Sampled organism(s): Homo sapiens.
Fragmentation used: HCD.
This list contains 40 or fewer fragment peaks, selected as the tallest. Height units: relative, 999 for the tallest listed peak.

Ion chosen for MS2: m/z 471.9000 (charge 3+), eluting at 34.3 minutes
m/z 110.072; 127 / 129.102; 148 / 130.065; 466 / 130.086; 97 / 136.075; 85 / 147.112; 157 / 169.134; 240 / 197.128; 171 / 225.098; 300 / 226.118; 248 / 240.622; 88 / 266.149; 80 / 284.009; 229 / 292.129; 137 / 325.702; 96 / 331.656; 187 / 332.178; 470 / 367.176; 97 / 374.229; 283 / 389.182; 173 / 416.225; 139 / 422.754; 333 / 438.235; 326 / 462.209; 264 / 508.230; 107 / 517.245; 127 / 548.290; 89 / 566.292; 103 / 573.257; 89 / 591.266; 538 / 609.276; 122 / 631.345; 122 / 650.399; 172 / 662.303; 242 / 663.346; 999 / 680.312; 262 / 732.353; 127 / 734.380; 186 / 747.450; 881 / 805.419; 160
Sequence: HSPWTAAPQYQK - 0.99
Chemical formula: C65H92N18O18; Monoisotopic mass: 1412.6837 Da; Precursor error: -3.9 ppm; Backbone bonds with an ion: 8 of 11; Protein match: N-acetylglucosamine-6-sulfatase (GNS, P15586); Location: 235-246; Protein's organism: Homo sapiens
Interpreted peaks: 147.112 is y1 | 438.235 is y3 | 566.292 is y4 | 663.346 is y5 | 332.178 is y5++ | 734.380 is y6 | 805.419 is y7 | 225.098 is b2 | 508.230 is b4 | 609.276 is b5 | 680.312 is b6 | 129.102 is y1-H2O | 130.086 is y1-NH3 | 591.266 is b5-H2O | 662.303 is b6-H2O | 331.656 is b6-H2O++ | 367.176 is b7-H2O++ | 226.118 is int. PQ | 292.129 is int. QY | 389.182 is int. PQY | 110.072 is H immonium | 136.075 is Y immonium